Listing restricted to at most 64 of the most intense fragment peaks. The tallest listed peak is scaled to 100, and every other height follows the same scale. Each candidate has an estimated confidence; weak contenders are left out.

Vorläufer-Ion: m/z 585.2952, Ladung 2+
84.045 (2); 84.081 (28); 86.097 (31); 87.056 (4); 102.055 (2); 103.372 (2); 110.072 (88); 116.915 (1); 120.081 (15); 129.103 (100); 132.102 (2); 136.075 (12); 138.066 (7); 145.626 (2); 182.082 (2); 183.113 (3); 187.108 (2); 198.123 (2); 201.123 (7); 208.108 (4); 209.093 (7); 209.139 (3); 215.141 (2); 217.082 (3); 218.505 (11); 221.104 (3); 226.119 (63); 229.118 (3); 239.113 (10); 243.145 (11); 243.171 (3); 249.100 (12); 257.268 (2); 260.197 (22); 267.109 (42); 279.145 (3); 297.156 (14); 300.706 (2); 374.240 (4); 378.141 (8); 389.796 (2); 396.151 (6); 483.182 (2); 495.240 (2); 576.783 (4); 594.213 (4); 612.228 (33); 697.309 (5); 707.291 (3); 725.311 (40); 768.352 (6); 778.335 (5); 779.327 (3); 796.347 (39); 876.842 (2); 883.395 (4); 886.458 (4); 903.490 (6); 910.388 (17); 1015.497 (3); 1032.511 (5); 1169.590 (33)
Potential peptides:
#1 HEESELANKL [99%]
Modifications: none
Molecular formula: C49H80N14O19
Monoisotopic mass: 1168.5724 Da
Precursor mass error: +2.9 ppm
Bonds covered: 9 of 9
Taxon: Homo sapiens
Measured neutral mass: 1168.576 Da
Peak identities: imm(H) at 110.072; b2 at 267.109; b6 at 725.311; b7 at 796.347; b5 at 612.228; imm(L/I) at 86.097; imm(K-NH3) at 84.081; y2 at 260.197; b8 at 910.388; b2-H2O at 249.100; internal NK at 243.145; a2 at 239.113; b3-H2O at 378.141; a7 at 768.352; b3 at 396.151; b7-H2O at 778.335; y9 at 1032.511; y8-NH3 at 886.458; y3 at 374.240; p-NH3++ at 576.783; b5-H2O at 594.213; imm(N) at 87.056; b6-H2O at 707.291; y9-NH3 at 1015.497; y2-NH3 at 243.171; internal ES at 217.082; b4 at 483.182; imm(E-H2O) at 84.045; imm(E) at 102.055; y1 at 132.102

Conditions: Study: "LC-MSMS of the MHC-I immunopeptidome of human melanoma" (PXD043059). Sample from Homo sapiens. The sample: extract: MHC class I immunoprecipitated peptides. Which protease was used? None; the peptides were measured undigested. Which instrument? orbitrap.